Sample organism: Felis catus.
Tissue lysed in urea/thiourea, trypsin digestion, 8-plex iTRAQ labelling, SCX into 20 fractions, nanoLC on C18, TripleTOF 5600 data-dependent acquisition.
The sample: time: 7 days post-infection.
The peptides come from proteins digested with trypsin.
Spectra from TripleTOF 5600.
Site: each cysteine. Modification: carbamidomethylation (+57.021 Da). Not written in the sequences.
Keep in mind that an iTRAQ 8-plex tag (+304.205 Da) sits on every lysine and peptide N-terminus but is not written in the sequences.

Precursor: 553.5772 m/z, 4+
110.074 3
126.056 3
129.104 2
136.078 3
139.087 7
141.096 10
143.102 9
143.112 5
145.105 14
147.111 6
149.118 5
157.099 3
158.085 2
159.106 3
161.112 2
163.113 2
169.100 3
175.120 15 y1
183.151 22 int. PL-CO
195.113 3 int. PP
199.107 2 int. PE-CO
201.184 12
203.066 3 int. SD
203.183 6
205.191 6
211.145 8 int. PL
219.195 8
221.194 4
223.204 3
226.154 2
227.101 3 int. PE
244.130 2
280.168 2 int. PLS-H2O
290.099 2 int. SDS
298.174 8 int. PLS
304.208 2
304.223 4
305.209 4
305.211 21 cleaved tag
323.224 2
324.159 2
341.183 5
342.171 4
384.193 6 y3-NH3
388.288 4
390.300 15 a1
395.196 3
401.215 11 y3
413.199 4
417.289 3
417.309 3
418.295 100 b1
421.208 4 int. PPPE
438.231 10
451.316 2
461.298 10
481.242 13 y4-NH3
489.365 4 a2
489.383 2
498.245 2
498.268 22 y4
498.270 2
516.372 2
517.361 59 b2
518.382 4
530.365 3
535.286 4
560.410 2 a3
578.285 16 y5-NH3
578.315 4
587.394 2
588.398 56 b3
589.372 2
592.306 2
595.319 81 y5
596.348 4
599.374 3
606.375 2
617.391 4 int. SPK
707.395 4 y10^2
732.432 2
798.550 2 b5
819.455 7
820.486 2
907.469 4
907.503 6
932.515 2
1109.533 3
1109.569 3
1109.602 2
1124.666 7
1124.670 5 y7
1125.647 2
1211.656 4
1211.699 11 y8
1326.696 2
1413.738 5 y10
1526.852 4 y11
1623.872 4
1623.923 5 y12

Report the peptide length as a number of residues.
Its length is 15 residues.

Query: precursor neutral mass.
Taking the proton mass 1.00728 off the m/z and then multiplying by 4 gives 2210.280 Da.

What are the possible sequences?
IVAPLSDSPKPPPER (confidence 0.99)

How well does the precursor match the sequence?
That is an error of -3.9 ppm, since the calculated m/z is 553.5794.